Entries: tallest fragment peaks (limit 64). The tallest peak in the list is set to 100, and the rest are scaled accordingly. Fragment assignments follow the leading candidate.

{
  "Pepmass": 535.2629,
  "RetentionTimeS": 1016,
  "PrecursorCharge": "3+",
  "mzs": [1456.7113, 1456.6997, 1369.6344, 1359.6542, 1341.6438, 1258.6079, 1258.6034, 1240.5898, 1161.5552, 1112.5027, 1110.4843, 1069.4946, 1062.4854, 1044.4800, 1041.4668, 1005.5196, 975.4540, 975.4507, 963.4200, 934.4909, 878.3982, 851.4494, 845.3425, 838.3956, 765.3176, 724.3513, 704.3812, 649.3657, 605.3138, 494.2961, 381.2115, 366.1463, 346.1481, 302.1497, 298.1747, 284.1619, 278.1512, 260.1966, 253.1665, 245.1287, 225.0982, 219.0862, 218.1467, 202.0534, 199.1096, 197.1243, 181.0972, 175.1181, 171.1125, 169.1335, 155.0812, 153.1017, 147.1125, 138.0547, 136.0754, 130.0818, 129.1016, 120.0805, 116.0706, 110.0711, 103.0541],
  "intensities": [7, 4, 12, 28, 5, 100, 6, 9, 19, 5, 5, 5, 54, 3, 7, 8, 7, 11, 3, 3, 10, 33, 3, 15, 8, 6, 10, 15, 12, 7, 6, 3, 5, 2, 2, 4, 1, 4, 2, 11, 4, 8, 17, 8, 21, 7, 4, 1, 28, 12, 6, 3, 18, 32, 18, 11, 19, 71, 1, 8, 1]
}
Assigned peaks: y1 +K at 147.1125, y2 +A at 218.1467, y3 +Y at 381.2115, y4 +L at 494.2961, y6 +DD at 724.3513, y7 +N at 838.3956, y8 +H at 975.4540, y9 +S at 1062.4854, y10 +V at 1161.5552, y11 +P at 1258.6079, y12 +T at 1359.6542, y13 +P at 1456.7113, b2 +FP at 245.1287, b10 at 1110.4843, y1-H2O at 129.1016, y9-H2O at 1044.4800, y11-H2O at 1240.5898, y12-H2O at 1341.6438, internal-PT-CO at 171.1125, internal-PT-H2O at 181.0972, internal-PT at 199.1096, internal-SH at 225.0982, internal-PVS at 284.1619, internal-TPV at 298.1747, H immonium at 110.0711, F immonium at 120.0805, Y immonium at 136.0754
Candidate peptides:
1. FPTPVSHNDDLYAK (confidence 99%)
Modified residues: none
Formula: C73H106N18O23
Monoisotopic mass: 1602.7678 Da
Precursor mass error: -0.6 ppm
Explained intensity: 65%
Backbone bonds with an ion: 12 of 13
Stretches of unproven order: none

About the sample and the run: Digest: trypsin.